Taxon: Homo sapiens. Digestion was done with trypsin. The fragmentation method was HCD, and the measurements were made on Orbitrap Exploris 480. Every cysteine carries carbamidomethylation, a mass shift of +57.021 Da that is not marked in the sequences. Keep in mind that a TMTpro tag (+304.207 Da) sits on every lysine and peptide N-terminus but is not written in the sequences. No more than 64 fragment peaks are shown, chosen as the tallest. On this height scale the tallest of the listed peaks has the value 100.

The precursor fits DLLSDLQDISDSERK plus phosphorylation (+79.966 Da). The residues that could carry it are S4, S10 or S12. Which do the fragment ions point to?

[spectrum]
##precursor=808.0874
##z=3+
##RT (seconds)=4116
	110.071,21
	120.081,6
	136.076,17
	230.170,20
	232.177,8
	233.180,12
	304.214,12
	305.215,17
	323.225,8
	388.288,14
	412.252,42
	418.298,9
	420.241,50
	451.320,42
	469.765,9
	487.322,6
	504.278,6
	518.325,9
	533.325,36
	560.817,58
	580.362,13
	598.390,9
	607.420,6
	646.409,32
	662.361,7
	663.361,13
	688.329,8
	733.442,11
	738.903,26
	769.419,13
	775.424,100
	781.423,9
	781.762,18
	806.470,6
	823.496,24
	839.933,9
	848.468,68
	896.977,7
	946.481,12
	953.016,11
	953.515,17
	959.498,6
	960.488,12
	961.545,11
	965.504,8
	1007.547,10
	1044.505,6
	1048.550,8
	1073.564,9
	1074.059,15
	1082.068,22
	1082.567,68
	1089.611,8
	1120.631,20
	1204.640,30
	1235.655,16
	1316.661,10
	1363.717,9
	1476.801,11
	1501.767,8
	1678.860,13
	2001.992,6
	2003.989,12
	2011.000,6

The peptide is DLLSDLQDIS(+79.97)DSERK, with the modification on S10. Take y_4++ at 412.252, y_5++ at 469.765 and y_4 at 823.496: this evidence fits S10 and not S12. There is a fit between b_5 at 848.468, b_6 at 961.545 and b_8 at 1204.640 and S10, and none between b_5 at 848.468, b_6 at 961.545 and b_8 at 1204.640 and S4.

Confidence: secure, 99%
Peak labels:
mz,ion
304.21,y_2++
305.22,cleaved tag
412.25,y_4++
420.24,b_1
451.32,y_1
469.77,y_5++
504.28,y_6-H3PO4++
533.33,b_2
560.82,y_7-H3PO4++
607.42,y_2
646.41,b_3
733.44,b_4
738.90,y_10-H3PO4++
775.42,parent-H3PO4+++
806.47,y_4-NH3
823.50,y_4
839.93,y_12-H3PO4++
848.47,b_5
953.02,y_14-H3PO4++
953.52,y_14-H3PO4++ iso1
961.55,b_6
1007.55,y_6-H3PO4
1089.61,b_7
1120.63,y_7-H3PO4
1204.64,b_8
1235.66,y_8-H3PO4
1363.72,y_9-H3PO4
1476.80,y_10-H3PO4
1501.77,b_11-H3PO4
1678.86,y_12-H3PO4